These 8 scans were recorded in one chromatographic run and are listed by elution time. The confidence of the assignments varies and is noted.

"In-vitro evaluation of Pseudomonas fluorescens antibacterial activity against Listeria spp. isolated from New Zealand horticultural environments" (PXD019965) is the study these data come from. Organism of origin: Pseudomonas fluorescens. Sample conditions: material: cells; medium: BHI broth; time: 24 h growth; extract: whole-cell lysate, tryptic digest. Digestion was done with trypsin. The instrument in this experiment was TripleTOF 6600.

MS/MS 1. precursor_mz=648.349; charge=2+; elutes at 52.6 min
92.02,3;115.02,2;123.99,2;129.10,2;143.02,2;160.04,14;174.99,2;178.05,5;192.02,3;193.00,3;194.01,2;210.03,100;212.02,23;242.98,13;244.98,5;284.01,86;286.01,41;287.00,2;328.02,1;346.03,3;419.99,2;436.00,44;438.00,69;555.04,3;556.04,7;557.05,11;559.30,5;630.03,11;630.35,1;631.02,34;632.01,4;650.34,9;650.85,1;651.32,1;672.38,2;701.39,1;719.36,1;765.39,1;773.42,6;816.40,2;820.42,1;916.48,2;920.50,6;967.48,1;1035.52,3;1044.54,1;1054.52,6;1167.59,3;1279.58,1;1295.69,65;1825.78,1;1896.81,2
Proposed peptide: KLSFTGSTEIGR 0.85 or KISFTGSTEIGR 0.05
The I/L forms fit the peaks equally well.
Cleavages seen: 5 of 11
Peak assignments for the first candidate:
92.02,3 "unknown";115.02,2 "unknown";123.99,2 "unknown";129.10,2 "unknown";143.02,2 "unknown";160.04,14 "unknown";174.99,2 "unknown";178.05,5 "unknown";192.02,3 "unknown";193.00,3 "unknown";194.01,2 "unknown";210.03,100 "unknown";212.02,23 "unknown";242.98,13 "unknown";244.98,5 "unknown";284.01,86 "unknown";286.01,41 "unknown";287.00,2 "unknown";328.02,1 "unknown";346.03,3 "unknown";419.99,2 "unknown";436.00,44 "unknown";438.00,69 "unknown";555.04,3 "unknown";556.04,7 "unknown";557.05,11 "unknown";559.30,5 "unknown";630.03,11 "unknown";630.35,1 "unknown";631.02,34 "unknown";632.01,4 "unknown";650.34,9 "unknown";650.85,1 "unknown";651.32,1 "unknown";672.38,2 "unknown";701.39,1 "unknown";719.36,1 "y7";765.39,1 "unknown";773.42,6 "unknown";816.40,2 "unknown";820.42,1 "y8";916.48,2 "unknown";920.50,6 "unknown";967.48,1 "y9";1035.52,3 "unknown";1044.54,1 "unknown";1054.52,6 "y10";1167.59,3 "y11";1279.58,1 "unknown";1295.69,65 "precursor";1825.78,1 "unknown";1896.81,2 "unknown"

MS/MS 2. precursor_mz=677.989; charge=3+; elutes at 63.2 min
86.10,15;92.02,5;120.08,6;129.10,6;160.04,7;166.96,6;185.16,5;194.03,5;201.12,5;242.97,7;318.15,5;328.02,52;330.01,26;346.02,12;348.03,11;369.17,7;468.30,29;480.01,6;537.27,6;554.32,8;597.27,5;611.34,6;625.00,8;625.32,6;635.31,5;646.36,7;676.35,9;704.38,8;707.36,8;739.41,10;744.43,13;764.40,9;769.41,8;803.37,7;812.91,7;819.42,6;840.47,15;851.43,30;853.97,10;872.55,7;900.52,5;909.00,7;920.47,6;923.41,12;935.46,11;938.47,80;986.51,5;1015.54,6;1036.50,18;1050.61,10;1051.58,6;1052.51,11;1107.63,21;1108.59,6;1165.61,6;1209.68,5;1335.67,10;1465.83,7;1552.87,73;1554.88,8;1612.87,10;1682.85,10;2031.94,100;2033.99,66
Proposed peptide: SDM[Oxidation]GC[Carbamidomethyl]GSTIGPITASHLGVR 0.90
Cleavages seen: 5 of 19; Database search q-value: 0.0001
Peak assignments:
86.10,15 "imm(L/I)";92.02,5 "unknown";120.08,6 "unknown";129.10,6 "unknown";160.04,7 "unknown";166.96,6 "unknown";185.16,5 "unknown";194.03,5 "unknown";201.12,5 "unknown";242.97,7 "unknown";318.15,5 "unknown";328.02,52 "unknown";330.01,26 "unknown";346.02,12 "unknown";348.03,11 "unknown";369.17,7 "unknown";468.30,29 "unknown";480.01,6 "unknown";537.27,6 "unknown";554.32,8 "y11++";597.27,5 "unknown";611.34,6 "unknown";625.00,8 "unknown";625.32,6 "unknown";635.31,5 "unknown";646.36,7 "unknown";676.35,9 "unknown";704.38,8 "unknown";707.36,8 "unknown";739.41,10 "unknown";744.43,13 "unknown";764.40,9 "unknown";769.41,8 "unknown";803.37,7 "unknown";812.91,7 "unknown";819.42,6 "unknown";840.47,15 "y8";851.43,30 "unknown";853.97,10 "unknown";872.55,7 "unknown";900.52,5 "unknown";909.00,7 "unknown";920.47,6 "unknown";923.41,12 "unknown";935.46,11 "unknown";938.47,80 "unknown";986.51,5 "unknown";1015.54,6 "unknown";1036.50,18 "unknown";1050.61,10 "y10";1051.58,6 "unknown";1052.51,11 "unknown";1107.63,21 "y11";1108.59,6 "unknown";1165.61,6 "unknown";1209.68,5 "unknown";1335.67,10 "unknown";1465.83,7 "y15";1552.87,73 "unknown";1554.88,8 "unknown";1612.87,10 "unknown";1682.85,10 "y17";2031.94,100 "unknown";2033.99,66 "unknown"

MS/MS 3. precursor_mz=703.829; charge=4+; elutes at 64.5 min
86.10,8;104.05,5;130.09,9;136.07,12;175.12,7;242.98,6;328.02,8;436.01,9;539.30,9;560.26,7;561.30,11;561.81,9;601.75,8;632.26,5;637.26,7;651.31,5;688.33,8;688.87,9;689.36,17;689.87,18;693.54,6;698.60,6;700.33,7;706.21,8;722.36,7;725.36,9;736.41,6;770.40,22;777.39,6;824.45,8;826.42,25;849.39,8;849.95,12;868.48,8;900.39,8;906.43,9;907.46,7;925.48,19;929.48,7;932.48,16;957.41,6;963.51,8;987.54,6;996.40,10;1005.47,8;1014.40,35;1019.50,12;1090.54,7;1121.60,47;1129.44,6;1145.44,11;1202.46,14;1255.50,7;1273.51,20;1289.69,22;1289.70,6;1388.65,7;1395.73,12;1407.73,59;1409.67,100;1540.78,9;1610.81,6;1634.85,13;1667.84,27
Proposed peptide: VGDGDSGPNTGGMGAYSPAPVVTADVHQR 0.90
Cleavages seen: 11 of 28; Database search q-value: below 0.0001
Peak assignments:
86.10,8 "unknown";104.05,5 "imm(M)";130.09,9 "unknown";136.07,12 "imm(Y)";175.12,7 "unknown";242.98,6 "unknown";328.02,8 "unknown";436.01,9 "unknown";539.30,9 "y4";560.26,7 "unknown";561.30,11 "y10++";561.81,9 "unknown";601.75,8 "unknown";632.26,5 "unknown";637.26,7 "unknown";651.31,5 "unknown";688.33,8 "unknown";688.87,9 "y13++";689.36,17 "unknown";689.87,18 "unknown";693.54,6 "unknown";698.60,6 "unknown";700.33,7 "unknown";706.21,8 "unknown";722.36,7 "unknown";725.36,9 "y6";736.41,6 "unknown";770.40,22 "y14++";777.39,6 "unknown";824.45,8 "unknown";826.42,25 "y7";849.39,8 "unknown";849.95,12 "unknown";868.48,8 "unknown";900.39,8 "unknown";906.43,9 "unknown";907.46,7 "y8-H2O";925.48,19 "y8";929.48,7 "unknown";932.48,16 "unknown";957.41,6 "unknown";963.51,8 "unknown";987.54,6 "unknown";996.40,10 "b12-H2O";1005.47,8 "unknown";1014.40,35 "b12";1019.50,12 "unknown";1090.54,7 "unknown";1121.60,47 "y10";1129.44,6 "unknown";1145.44,11 "b13";1202.46,14 "b14";1255.50,7 "b15-H2O";1273.51,20 "b15";1289.69,22 "y12";1289.70,6 "unknown";1388.65,7 "unknown";1395.73,12 "unknown";1407.73,59 "unknown";1409.67,100 "unknown";1540.78,9 "unknown";1610.81,6 "y15";1634.85,13 "unknown";1667.84,27 "y16"

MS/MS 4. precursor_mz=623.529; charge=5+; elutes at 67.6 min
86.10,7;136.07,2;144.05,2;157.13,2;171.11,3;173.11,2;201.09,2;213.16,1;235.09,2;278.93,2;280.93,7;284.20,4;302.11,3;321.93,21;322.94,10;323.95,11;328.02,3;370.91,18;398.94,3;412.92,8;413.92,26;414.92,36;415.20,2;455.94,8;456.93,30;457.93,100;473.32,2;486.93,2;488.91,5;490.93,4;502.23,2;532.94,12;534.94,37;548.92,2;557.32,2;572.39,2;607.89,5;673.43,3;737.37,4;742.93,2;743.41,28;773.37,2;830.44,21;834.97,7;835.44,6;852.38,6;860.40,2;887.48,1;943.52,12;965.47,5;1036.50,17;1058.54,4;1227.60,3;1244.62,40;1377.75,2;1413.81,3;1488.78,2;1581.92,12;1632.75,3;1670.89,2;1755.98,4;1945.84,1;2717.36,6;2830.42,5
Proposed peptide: VAIIGYGSQGHAQAC[Carbamidomethyl]NLKDSGVDVTVGLRK 0.60
Peak assignments:
86.10,7 "imm(L/I)";136.07,2 "imm(Y)";144.05,2 "unknown";157.13,2 "unknown";171.11,3 "b2";173.11,2 "unknown";201.09,2 "unknown";213.16,1 "unknown";235.09,2 "unknown";278.93,2 "unknown";280.93,7 "unknown";284.20,4 "b3";302.11,3 "unknown";321.93,21 "unknown";322.94,10 "unknown";323.95,11 "unknown";328.02,3 "unknown";370.91,18 "unknown";398.94,3 "unknown";412.92,8 "unknown";413.92,26 "unknown";414.92,36 "unknown";415.20,2 "unknown";455.94,8 "unknown";456.93,30 "unknown";457.93,100 "unknown";473.32,2 "y4";486.93,2 "unknown";488.91,5 "unknown";490.93,4 "unknown";502.23,2 "unknown";532.94,12 "unknown";534.94,37 "unknown";548.92,2 "unknown";557.32,2 "y11-NH3++";572.39,2 "y5";607.89,5 "unknown";673.43,3 "y6";737.37,4 "unknown";742.93,2 "unknown";743.41,28 "b8-H2O";773.37,2 "unknown";830.44,21 "unknown";834.97,7 "unknown";835.44,6 "unknown";852.38,6 "unknown";860.40,2 "unknown";887.48,1 "unknown";943.52,12 "unknown";965.47,5 "unknown";1036.50,17 "unknown";1058.54,4 "unknown";1227.60,3 "unknown";1244.62,40 "unknown";1377.75,2 "unknown";1413.81,3 "unknown";1488.78,2 "unknown";1581.92,12 "unknown";1632.75,3 "unknown";1670.89,2 "unknown";1755.98,4 "unknown";1945.84,1 "unknown";2717.36,6 "y26";2830.42,5 "y27"

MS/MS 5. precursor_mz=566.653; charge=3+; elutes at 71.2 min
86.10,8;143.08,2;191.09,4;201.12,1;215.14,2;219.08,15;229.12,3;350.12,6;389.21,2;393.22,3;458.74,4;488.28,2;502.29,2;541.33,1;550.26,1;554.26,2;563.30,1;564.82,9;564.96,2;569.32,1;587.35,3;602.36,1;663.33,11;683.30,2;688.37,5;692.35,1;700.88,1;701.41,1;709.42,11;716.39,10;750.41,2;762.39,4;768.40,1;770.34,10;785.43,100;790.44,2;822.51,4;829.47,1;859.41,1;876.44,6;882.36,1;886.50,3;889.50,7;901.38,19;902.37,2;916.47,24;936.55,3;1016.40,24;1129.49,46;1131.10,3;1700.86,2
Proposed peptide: GELKIPAINVNDSVTK 0.90
Cleavages seen: 5 of 15; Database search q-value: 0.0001
Peak assignments:
86.10,8 "imm(L/I)";143.08,2 "unknown";191.09,4 "unknown";201.12,1 "unknown";215.14,2 "unknown";219.08,15 "unknown";229.12,3 "unknown";350.12,6 "unknown";389.21,2 "unknown";393.22,3 "unknown";458.74,4 "unknown";488.28,2 "unknown";502.29,2 "unknown";541.33,1 "b5";550.26,1 "unknown";554.26,2 "unknown";563.30,1 "unknown";564.82,9 "unknown";564.96,2 "unknown";569.32,1 "unknown";587.35,3 "unknown";602.36,1 "unknown";663.33,11 "y6";683.30,2 "unknown";688.37,5 "unknown";692.35,1 "unknown";700.88,1 "unknown";701.41,1 "unknown";709.42,11 "b7";716.39,10 "unknown";750.41,2 "unknown";762.39,4 "y7";768.40,1 "unknown";770.34,10 "unknown";785.43,100 "unknown";790.44,2 "unknown";822.51,4 "b8";829.47,1 "unknown";859.41,1 "y8-NH3";876.44,6 "y8";882.36,1 "unknown";886.50,3 "unknown";889.50,7 "unknown";901.38,19 "unknown";902.37,2 "unknown";916.47,24 "unknown";936.55,3 "b9";1016.40,24 "unknown";1129.49,46 "unknown";1131.10,3 "unknown";1700.86,2 "unknown"

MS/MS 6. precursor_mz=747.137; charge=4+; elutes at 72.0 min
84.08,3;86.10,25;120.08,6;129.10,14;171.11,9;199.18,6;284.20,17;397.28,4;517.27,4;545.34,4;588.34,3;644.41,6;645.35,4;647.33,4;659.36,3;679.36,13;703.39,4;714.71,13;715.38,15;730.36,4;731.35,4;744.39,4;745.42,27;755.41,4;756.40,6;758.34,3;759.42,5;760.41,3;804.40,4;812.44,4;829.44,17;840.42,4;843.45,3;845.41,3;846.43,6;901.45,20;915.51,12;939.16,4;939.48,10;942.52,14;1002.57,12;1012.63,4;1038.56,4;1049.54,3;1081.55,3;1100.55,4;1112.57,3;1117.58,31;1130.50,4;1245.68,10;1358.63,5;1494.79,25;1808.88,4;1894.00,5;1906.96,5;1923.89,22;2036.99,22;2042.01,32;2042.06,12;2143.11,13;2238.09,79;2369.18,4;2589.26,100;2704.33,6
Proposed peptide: VAIIGYGSQGHAQAC[Carbamidomethyl]NLKDSGVDVTVGLR 0.90
Cleavages seen: 11 of 28; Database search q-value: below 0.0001
Peak assignments:
84.08,3 "unknown";86.10,25 "imm(L/I)";120.08,6 "unknown";129.10,14 "unknown";171.11,9 "b2";199.18,6 "unknown";284.20,17 "b3";397.28,4 "b4";517.27,4 "unknown";545.34,4 "y5";588.34,3 "unknown";644.41,6 "y6";645.35,4 "unknown";647.33,4 "unknown";659.36,3 "unknown";679.36,13 "unknown";703.39,4 "unknown";714.71,13 "unknown";715.38,15 "unknown";730.36,4 "unknown";731.35,4 "unknown";744.39,4 "unknown";745.42,27 "unknown";755.41,4 "unknown";756.40,6 "unknown";758.34,3 "unknown";759.42,5 "y7";760.41,3 "unknown";804.40,4 "unknown";812.44,4 "unknown";829.44,17 "unknown";840.42,4 "unknown";843.45,3 "y16-H2O++";845.41,3 "unknown";846.43,6 "unknown";901.45,20 "y26+++";915.51,12 "y9";939.16,4 "y27+++";939.48,10 "unknown";942.52,14 "unknown";1002.57,12 "y10";1012.63,4 "unknown";1038.56,4 "unknown";1049.54,3 "unknown";1081.55,3 "unknown";1100.55,4 "y11-NH3";1112.57,3 "unknown";1117.58,31 "y11";1130.50,4 "unknown";1245.68,10 "y12";1358.63,5 "unknown";1494.79,25 "unknown";1808.88,4 "unknown";1894.00,5 "unknown";1906.96,5 "unknown";1923.89,22 "unknown";2036.99,22 "unknown";2042.01,32 "unknown";2042.06,12 "unknown";2143.11,13 "unknown";2238.09,79 "unknown";2369.18,4 "y23";2589.26,100 "y25";2704.33,6 "unknown"

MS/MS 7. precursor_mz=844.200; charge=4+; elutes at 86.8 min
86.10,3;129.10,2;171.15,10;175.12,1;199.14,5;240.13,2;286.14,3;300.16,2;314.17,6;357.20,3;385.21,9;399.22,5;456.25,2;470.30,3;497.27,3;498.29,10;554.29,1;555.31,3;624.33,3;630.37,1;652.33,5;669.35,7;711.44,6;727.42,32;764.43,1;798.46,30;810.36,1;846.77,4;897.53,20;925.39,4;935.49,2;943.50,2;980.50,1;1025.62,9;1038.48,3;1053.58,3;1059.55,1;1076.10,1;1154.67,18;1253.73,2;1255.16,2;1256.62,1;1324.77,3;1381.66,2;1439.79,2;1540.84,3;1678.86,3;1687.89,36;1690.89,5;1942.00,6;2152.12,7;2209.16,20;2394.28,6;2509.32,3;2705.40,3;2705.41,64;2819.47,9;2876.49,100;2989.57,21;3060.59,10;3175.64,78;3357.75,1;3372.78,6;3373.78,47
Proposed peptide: VVDALGNPVDGKGPLGNTETDAVEKVAPGVIWR 0.99
Cleavages seen: 22 of 32; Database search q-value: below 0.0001
Peak assignments:
86.10,3 "imm(L/I)";129.10,2 "unknown";171.15,10 "a2";175.12,1 "y1";199.14,5 "b2";240.13,2 "unknown";286.14,3 "int. VDA";300.16,2 "int. DAL";314.17,6 "b3";357.20,3 "unknown";385.21,9 "b4";399.22,5 "int. VDAL";456.25,2 "unknown";470.30,3 "a5";497.27,3 "unknown";498.29,10 "b5";554.29,1 "int. PVDGKG";555.31,3 "b6";624.33,3 "unknown";630.37,1 "y5";652.33,5 "b7-NH3";669.35,7 "b7";711.44,6 "unknown";727.42,32 "y6";764.43,1 "unknown";798.46,30 "y7";810.36,1 "unknown";846.77,4 "unknown";897.53,20 "y8";925.39,4 "unknown";935.49,2 "unknown";943.50,2 "unknown";980.50,1 "b10";1025.62,9 "y9";1038.48,3 "unknown";1053.58,3 "unknown";1059.55,1 "unknown";1076.10,1 "unknown";1154.67,18 "y10";1253.73,2 "y11";1255.16,2 "y24++";1256.62,1 "unknown";1324.77,3 "y12";1381.66,2 "unknown";1439.79,2 "y13";1540.84,3 "y14";1678.86,3 "unknown";1687.89,36 "unknown";1690.89,5 "unknown";1942.00,6 "y18";2152.12,7 "y20";2209.16,20 "y21";2394.28,6 "y23";2509.32,3 "y24";2705.40,3 "unknown";2705.41,64 "y26";2819.47,9 "y27";2876.49,100 "y28";2989.57,21 "y29";3060.59,10 "y30";3175.64,78 "y31";3357.75,1 "unknown";3372.78,6 "unknown";3373.78,47 "precursor"

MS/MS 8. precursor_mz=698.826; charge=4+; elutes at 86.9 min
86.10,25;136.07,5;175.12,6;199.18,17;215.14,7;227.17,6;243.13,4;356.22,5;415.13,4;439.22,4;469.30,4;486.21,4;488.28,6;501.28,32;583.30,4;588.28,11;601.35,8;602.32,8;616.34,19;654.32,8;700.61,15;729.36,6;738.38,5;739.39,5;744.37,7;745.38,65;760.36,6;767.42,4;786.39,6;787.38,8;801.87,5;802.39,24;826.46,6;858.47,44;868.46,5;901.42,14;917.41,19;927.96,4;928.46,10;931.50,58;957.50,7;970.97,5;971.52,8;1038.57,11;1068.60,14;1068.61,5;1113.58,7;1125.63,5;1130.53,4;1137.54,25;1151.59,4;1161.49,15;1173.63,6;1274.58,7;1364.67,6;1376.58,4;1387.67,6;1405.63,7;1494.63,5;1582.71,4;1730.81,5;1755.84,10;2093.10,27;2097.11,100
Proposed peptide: NMITGAAQMDGAILVC[Carbamidomethyl]SAADGPM[Oxidation]PQTR 0.90
Cleavages seen: 10 of 26; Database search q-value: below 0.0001
Peak assignments:
86.10,25 "imm(L/I)";136.07,5 "unknown";175.12,6 "y1";199.18,17 "unknown";215.14,7 "unknown";227.17,6 "unknown";243.13,4 "unknown";356.22,5 "unknown";415.13,4 "unknown";439.22,4 "unknown";469.30,4 "unknown";486.21,4 "y9-NH3++";488.28,6 "unknown";501.28,32 "y4";583.30,4 "unknown";588.28,11 "b6";601.35,8 "unknown";602.32,8 "unknown";616.34,19 "unknown";654.32,8 "unknown";700.61,15 "unknown";729.36,6 "unknown";738.38,5 "unknown";739.39,5 "unknown";744.37,7 "unknown";745.38,65 "y6";760.36,6 "unknown";767.42,4 "unknown";786.39,6 "unknown";787.38,8 "b8";801.87,5 "unknown";802.39,24 "y7";826.46,6 "unknown";858.47,44 "unknown";868.46,5 "unknown";901.42,14 "unknown";917.41,19 "y8";927.96,4 "unknown";928.46,10 "unknown";931.50,58 "unknown";957.50,7 "unknown";970.97,5 "unknown";971.52,8 "unknown";1038.57,11 "unknown";1068.60,14 "unknown";1068.61,5 "unknown";1113.58,7 "unknown";1125.63,5 "unknown";1130.53,4 "unknown";1137.54,25 "unknown";1151.59,4 "unknown";1161.49,15 "b12";1173.63,6 "unknown";1274.58,7 "b13";1364.67,6 "unknown";1376.58,4 "unknown";1387.67,6 "b14";1405.63,7 "y13";1494.63,5 "unknown";1582.71,4 "unknown";1730.81,5 "unknown";1755.84,10 "unknown";2093.10,27 "unknown";2097.11,100 "unknown"